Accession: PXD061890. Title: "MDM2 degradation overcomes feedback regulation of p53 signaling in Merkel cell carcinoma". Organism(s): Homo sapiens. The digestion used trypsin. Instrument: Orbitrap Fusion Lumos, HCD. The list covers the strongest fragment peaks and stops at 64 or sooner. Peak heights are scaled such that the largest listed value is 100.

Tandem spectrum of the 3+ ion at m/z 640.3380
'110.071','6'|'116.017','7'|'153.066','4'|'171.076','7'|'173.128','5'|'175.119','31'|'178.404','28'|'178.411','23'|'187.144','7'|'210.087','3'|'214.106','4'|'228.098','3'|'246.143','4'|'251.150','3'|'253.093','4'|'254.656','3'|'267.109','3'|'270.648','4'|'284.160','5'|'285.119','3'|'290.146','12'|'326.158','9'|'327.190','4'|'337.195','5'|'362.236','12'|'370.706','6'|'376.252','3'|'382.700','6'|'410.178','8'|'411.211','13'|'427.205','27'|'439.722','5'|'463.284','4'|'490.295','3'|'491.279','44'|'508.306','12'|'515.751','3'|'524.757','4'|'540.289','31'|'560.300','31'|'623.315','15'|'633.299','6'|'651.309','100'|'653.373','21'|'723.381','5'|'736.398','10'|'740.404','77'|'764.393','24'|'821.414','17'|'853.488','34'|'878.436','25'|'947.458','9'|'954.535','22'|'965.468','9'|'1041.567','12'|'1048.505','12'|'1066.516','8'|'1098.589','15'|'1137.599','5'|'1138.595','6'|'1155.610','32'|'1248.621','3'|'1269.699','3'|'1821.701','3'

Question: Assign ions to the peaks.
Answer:
  175.119 y1
  290.146 y2
  427.205 y3
  214.106 y3 2+
  540.289 y4
  270.648 y4 2+
  653.373 y5
  327.190 y5 2+
  740.404 y6
  370.706 y6 2+
  853.488 y7
  954.535 y8
  1041.567 y9
  1098.589 y10
  1155.610 y11
  362.236 b1
  491.279 b2
  651.309 b3
  764.393 b4
  821.414 b5
  878.436 b6
  965.468 b7
  1066.516 b8
  410.178 y3-NH3
  723.381 y6-NH3
  1137.599 y11-H2O
  1138.595 y11-NH3
  633.299 b3-H2O
  947.458 b7-H2O
  1048.505 b8-H2O
  1248.621 b10-H2O
  463.284 a2
  623.315 a3
  736.398 a4
  251.150 internal LH
  253.093 internal HD
  110.071 immonium H

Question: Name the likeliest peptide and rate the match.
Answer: (+304.21)-GEC(+57.02)LGGSTLSLLHDR
ID confidence: confident, 99%

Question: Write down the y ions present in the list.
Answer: y1, y2, y3, y4, y5, y6, y7, y8, y9, y10 and y11.

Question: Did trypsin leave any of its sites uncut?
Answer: No, none.

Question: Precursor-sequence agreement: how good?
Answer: Theoretical m/z 640.3374; mass error +1.0 ppm.